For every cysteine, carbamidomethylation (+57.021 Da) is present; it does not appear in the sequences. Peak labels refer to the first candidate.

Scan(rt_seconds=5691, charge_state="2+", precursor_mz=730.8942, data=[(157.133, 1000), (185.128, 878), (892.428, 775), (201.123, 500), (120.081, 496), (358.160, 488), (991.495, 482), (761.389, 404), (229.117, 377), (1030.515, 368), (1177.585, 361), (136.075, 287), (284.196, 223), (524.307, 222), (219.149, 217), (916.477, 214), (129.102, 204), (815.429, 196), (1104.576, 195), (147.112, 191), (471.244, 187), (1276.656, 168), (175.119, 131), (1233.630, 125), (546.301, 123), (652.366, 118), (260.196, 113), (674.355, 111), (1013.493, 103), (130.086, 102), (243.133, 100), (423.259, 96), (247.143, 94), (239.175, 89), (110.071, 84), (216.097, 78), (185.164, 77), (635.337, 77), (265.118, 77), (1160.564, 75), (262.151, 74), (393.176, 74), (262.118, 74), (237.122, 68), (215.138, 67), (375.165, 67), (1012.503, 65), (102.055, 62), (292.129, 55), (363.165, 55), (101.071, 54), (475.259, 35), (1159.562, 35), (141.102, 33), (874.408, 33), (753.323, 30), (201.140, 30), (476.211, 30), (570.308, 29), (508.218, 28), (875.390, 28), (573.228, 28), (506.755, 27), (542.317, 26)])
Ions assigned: 147.112 (y1 +K), 260.196 (y2 +L), 423.259 (y3 +Y), 524.307 (y4 +T), 652.366 (y5 +Q), 815.429 (y6 +Y), 916.477 (y7 +T), 1030.515 (y8 +N), 1177.585 (y9 +F), 1276.656 (y10 +V), 185.128 (b2 +AI), 284.196 (b3 +V), 129.102 (y1-H2O), 130.086 (y1-NH3), 635.337 (y5-NH3), 1012.503 (y8-H2O), 1013.493 (y8-NH3), 506.755 (y8-H2O(2+)), 1160.564 (y9-NH3), 157.133 (a2), 216.097 (internal-NT), 219.149 (internal-VF-CO), 237.122 (internal-TY-CO), 247.143 (internal-VF), 262.118 (internal-FN), 265.118 (internal-TY), 292.129 (internal-YQ), 363.165 (internal-FNT), 375.165 (internal-TYQ-H2O), 393.176 (internal-TYQ), 101.071 (immonium Q), 120.081 (immonium F), 136.075 (immonium Y)
Plausible peptides:
#1 AIVFNTYQTYLK	99%
Elemental formula: C70H105N15O19 | Precursor mass error: +1.9 ppm | Explained intensity: 57% | Bonds covered: 10 of 11 | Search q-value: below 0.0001 | Observed mass: 1459.774 Da | Residues whose order the peaks leave open: A1-I2
Probably mixed in: DIELVMSQANVSR [z=2] - 175.119 (y1), 229.117 (b2), 262.151 (y2), 358.160 (b3), 471.244 (b4), 475.259 (y4), 546.301 (y5), 570.308 (b5), 674.355 (y6), 761.389 (y7), 892.428 (y8), 991.495 (y9), 1104.576 (y10), 1233.630 (y11)

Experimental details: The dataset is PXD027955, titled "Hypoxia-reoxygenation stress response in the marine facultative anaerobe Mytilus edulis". Taxonomy: Mytilus edulis. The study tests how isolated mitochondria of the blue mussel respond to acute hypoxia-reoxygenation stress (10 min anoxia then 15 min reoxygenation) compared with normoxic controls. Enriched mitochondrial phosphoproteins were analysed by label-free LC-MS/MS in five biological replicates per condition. Conditions of this sample: material: digestive gland mitochondria; extract: phosphoprotein enrichment; treatment: hypoxia-reoxygenation (10 min anoxia, 15 min reoxygenation). Cleaved with trypsin. Acquired on Q Exactive.